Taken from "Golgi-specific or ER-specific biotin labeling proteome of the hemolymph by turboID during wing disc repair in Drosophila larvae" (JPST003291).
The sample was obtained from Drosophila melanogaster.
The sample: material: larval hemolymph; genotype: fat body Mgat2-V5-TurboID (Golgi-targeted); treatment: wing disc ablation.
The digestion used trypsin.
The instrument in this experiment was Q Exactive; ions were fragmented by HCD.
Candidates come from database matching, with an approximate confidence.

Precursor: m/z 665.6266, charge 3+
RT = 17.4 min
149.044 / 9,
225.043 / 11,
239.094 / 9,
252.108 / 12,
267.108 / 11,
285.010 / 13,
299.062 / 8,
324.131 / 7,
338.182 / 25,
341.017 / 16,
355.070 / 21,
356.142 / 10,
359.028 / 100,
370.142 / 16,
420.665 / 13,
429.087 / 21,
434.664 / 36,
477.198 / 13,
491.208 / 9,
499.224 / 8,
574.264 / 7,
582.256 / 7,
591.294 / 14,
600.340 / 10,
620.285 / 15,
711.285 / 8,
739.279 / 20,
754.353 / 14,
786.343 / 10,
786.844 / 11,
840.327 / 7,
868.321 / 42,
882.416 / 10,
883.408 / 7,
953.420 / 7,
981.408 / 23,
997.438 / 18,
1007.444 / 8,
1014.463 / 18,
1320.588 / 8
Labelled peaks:
- y_8, 1014.463
- b_6, 739.279
- b_6(2+), 370.142
- b_7, 868.321
- b_7(2+), 434.664
- b_8, 981.408
- b_8(2+), 491.208
- b_11, 1320.588
- b_13(2+), 786.343
- y_8-17, 997.438
- y_8-17(2+), 499.224
- y_10-17(2+), 620.285
- a_6, 711.285
- a_7, 840.327
- internal-EHG, 324.131
- internal-PLEHNY, 754.353
- b_13(2+) iso1, 786.844
ID: YDEHGHEIPLEHNYQN
Chance of being right: 0.85
Competing matches: anything else [0.15]
PTMs: none; Elemental formula: C87H119N25O30; Monoisotopic mass: 1993.8555 Da; Mass error: +1.3 ppm; Taxon: Drosophila melanogaster